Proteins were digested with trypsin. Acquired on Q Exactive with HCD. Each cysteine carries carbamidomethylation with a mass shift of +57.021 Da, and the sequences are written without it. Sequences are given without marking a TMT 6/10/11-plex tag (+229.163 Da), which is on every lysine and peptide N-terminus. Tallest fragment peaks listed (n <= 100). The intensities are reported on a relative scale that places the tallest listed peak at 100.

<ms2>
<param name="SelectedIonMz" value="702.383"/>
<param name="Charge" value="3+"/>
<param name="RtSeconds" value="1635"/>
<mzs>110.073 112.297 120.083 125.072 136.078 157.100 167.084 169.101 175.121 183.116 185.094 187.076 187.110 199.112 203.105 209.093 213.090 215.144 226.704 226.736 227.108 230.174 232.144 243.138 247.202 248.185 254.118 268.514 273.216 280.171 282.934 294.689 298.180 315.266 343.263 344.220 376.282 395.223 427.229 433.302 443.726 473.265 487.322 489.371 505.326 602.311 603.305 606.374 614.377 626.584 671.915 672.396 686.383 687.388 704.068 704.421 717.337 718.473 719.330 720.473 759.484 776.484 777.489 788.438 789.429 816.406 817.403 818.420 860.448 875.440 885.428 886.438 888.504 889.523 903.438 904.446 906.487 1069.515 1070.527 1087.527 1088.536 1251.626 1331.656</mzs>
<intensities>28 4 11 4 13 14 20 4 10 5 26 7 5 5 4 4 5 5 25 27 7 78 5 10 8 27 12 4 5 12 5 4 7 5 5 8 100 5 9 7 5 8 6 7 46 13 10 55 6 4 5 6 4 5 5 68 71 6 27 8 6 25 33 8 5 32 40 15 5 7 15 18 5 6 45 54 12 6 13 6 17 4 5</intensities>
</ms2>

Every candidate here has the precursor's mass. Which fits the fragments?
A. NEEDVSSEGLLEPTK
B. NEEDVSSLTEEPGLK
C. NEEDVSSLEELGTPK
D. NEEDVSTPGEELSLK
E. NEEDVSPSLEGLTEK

E - NEEDVSPSLEGLTEK. Matched b and y ions stand at 7 for A, 8 for B, 7 for C, 8 for D and 11 for E.

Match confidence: 99%
Identified fragments: 230.17: whole tag, 280.17: PSL-H2O internal, 294.69: y3-H2O 2+, 298.18: PSL internal, 344.22: b1, 376.28: y1, 427.23: PSLE internal, 473.27: b2, 487.32: y2-H2O, 505.33: y2, 602.31: b3, 603.31: b3 isotope, 606.37: y3, 717.34: b4, 776.48: y5, 816.41: b5, 875.44: a6, 885.43: b6-H2O, 888.50: y6-NH3, 889.52: y6-NH3 isotope, 903.44: b6, 1069.52: b8-H2O, 1087.53: b8